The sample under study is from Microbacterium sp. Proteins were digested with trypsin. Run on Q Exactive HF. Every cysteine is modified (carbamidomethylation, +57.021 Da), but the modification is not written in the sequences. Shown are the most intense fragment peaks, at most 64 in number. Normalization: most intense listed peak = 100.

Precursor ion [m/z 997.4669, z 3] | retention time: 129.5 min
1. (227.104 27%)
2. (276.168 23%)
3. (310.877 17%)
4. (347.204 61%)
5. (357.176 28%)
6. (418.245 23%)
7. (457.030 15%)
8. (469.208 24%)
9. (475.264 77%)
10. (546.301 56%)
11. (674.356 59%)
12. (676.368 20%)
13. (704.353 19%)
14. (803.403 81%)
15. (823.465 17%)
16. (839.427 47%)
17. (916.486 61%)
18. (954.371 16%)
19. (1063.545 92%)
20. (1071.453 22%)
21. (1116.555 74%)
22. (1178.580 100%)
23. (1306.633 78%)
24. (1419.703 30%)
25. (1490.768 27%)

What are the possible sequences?
ADYM[+15.9949]GM[+15.9949]LGTVMNALALQDFLEQAGAATR (prob. 0.90)

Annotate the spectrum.
276.168 y2; 347.204 y3; 418.245 y4; 475.264 y5; 546.301 y6; 674.356 y7; 803.403 y8; 916.486 y9; 1063.545 y10; 1178.580 y11; 1306.633 y12; 1419.703 y13; 1490.768 y14; 1071.453 b10; 954.371 b9-H2O; 357.176 internal LQD

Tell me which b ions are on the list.
b10.

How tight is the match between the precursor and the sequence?
The m/z calculates to 997.4734, so the error is -6.5 ppm.

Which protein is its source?
Uridylate kinase (pyrH, A0A147EVA7, Microbacterium testaceum), residues 73 to 100; it is shared, with other genes numbering 1.